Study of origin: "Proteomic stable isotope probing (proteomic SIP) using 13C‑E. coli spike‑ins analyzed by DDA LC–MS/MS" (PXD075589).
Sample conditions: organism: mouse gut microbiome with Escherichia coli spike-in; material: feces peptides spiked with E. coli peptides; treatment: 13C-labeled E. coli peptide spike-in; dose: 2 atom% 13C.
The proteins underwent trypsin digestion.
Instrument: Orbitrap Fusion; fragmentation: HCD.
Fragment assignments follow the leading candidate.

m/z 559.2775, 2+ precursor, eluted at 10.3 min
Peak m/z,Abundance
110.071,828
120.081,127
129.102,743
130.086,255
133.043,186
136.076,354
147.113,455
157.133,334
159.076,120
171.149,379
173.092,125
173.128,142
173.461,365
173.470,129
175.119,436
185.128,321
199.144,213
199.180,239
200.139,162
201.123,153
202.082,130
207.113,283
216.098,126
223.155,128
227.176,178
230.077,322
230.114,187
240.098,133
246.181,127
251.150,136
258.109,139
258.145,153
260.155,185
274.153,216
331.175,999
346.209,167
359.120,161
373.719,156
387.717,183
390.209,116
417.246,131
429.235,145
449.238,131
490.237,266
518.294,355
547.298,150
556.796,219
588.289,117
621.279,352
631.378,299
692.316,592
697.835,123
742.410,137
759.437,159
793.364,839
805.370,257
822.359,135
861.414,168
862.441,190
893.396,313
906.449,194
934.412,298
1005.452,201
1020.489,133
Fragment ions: 129.102 = y1-H2O; 130.086 = y1-NH3; 147.113 = y1; 202.082 = a2; 230.077 = b2; 258.145 = y2-NH3; 346.209 = y3; 359.120 = b3; 417.246 = y4; 518.294 = y5; 631.378 = y6; 742.410 = y7-NH3; 759.437 = y7
Best match: NDEQITAAQK
Match confidence: 0.99
Modified residues: none
Error: -0.6 ppm
Bond coverage: 7 of 9
Residues the ladder does not order: N1-D2, A8-Q9